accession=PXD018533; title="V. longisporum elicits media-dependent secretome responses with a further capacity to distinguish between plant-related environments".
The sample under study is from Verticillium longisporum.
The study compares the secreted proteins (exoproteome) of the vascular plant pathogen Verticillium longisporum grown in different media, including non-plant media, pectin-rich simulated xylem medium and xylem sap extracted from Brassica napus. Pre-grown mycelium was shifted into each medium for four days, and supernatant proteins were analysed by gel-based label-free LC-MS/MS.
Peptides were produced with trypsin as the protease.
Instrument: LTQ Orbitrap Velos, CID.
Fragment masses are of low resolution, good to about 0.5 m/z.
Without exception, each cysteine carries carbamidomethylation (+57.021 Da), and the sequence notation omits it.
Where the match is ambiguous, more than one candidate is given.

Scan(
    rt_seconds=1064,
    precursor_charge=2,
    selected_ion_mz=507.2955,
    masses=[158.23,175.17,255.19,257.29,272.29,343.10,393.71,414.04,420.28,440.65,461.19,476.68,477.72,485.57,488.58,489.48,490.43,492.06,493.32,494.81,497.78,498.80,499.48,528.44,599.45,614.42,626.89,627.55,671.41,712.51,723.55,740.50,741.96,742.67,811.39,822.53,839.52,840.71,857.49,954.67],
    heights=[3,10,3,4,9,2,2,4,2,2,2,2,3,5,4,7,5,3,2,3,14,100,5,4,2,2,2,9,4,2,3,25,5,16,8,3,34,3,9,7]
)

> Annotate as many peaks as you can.
175.17: y1+, 671.41: y6+, 742.67: y7+, 857.49: y8+, 272.29: b2+, 343.10: b3+, 528.44: b5+, 627.55: b6+, 740.50: b7+, 839.52: b8+, 158.23: y1-NH3+, 257.29: y2-NH3+, 255.19: b2-NH3+, 723.55: b7-NH3+, 822.53: b8-NH3+, 599.45: a6+, 840.71: b8+ isotope

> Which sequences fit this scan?
RDAANVIVR, confident, 99%